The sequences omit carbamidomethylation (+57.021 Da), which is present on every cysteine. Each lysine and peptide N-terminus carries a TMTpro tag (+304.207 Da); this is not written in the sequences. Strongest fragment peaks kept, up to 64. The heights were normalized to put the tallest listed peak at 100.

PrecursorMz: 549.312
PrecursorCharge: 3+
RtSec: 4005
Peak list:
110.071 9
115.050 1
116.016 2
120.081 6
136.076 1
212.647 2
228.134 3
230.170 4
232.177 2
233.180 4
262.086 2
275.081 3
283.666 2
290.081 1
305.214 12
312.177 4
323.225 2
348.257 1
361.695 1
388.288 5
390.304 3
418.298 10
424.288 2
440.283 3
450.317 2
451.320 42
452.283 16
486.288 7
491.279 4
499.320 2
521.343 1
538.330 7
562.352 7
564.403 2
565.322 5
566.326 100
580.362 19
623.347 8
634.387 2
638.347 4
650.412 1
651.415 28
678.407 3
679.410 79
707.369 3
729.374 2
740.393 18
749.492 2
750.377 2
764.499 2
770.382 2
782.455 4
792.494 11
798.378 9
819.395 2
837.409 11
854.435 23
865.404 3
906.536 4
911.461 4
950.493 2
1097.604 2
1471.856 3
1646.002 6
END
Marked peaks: 451.320 -> y1; 580.362 -> y2; 740.393 -> y3; 854.435 -> y4; 452.283 -> b1; 566.326 -> b2; 679.410 -> b3; 792.494 -> b4; 906.536 -> b5; 562.352 -> y2-H2O; 361.695 -> y3-H2O^2+; 837.409 -> y4-NH3; 950.493 -> y5-NH3; 424.288 -> a1; 538.330 -> a2; 651.415 -> a3; 764.499 -> a4; 228.134 -> internal-NI; 262.086 -> internal-CE-CO; 275.081 -> internal-NC; 290.081 -> internal-CE; 120.081 -> imm(F); 305.214 -> cleaved tag
ID: FNIINCEK - 99%
Modifications: only the fixed ones; Molecular formula: C61[13C]14H122N14[15N]4O20S; Share of listed intensity explained: 74%; Backbone bonds with an ion: 7 of 7; Neutral mass: 1644.914 Da; Order taken from the database: none

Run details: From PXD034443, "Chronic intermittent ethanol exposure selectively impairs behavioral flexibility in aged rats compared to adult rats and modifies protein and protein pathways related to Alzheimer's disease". Sample origin: Rattus norvegicus. Conditions of this sample: material: hippocampus; time: aged (70 weeks old at start); tmt mix: ethanol gavage and water gavage rats; fraction: 14. The digestion used trypsin. Acquired on Q Exactive HF.